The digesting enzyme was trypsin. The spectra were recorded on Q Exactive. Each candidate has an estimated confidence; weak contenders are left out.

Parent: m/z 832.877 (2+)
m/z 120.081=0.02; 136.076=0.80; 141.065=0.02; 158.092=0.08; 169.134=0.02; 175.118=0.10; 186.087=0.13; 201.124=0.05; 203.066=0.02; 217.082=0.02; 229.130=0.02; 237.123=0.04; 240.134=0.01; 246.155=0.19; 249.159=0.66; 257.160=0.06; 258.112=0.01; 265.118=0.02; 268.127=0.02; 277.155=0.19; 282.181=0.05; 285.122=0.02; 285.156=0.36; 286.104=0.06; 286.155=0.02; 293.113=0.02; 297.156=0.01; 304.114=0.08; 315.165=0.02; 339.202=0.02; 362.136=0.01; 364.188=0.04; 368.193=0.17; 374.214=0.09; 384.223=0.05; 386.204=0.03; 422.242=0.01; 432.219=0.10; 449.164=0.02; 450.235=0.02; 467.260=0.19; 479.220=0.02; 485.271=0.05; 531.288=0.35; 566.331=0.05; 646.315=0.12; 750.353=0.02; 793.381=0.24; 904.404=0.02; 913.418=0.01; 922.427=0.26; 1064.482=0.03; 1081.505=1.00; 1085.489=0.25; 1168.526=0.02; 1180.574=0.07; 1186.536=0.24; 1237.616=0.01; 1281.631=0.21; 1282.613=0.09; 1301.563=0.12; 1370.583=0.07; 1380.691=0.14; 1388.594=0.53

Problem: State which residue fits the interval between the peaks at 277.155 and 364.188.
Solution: The spacing of 87.033 matches serine (S), whose residue mass is 87.032.

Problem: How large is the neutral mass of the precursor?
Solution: Computed: 1663.739 Da. Method: (m/z − 1.00728) × 2.

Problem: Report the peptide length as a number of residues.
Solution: The peptide has 14 residues.

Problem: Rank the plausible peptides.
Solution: YLSDTYEFDVGEAR, 99%

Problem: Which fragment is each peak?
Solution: 120.081 is Imm-F, 136.076 is Imm-Y, 158.092 is y1-NH3, 175.118 is y1, 201.124 is int. LS, 203.066 is int. SD, 217.082 is int. DT, 229.130 is y2-NH3, 237.123 is int. TY-CO, 246.155 is y2, 249.159 is a2, 265.118 is int. TY, 277.155 is b2, 286.104 is int. SDT-H2O, 293.113 is int. YE, 304.114 is int. SDT, 364.188 is b3, 432.219 is y4, 531.288 is y5, 646.315 is y6, 793.381 is y7, 922.427 is y8, 1085.489 is y9, 1168.526 is y10-H2O, 1186.536 is y10, 1301.563 is y11, 1370.583 is y12-H2O, 1388.594 is y12
Likely co-fragmented peptide: NAVVTVPAYFNDAQR/2 at m/z 832.92, with 186.087 is b2, 285.156 is b3, 374.214 is y3, 384.223 is b4, 485.271 is b5, 750.353 is y6, 913.418 is y7, 1081.505 is y9, 1180.574 is y10, 1380.691 is y12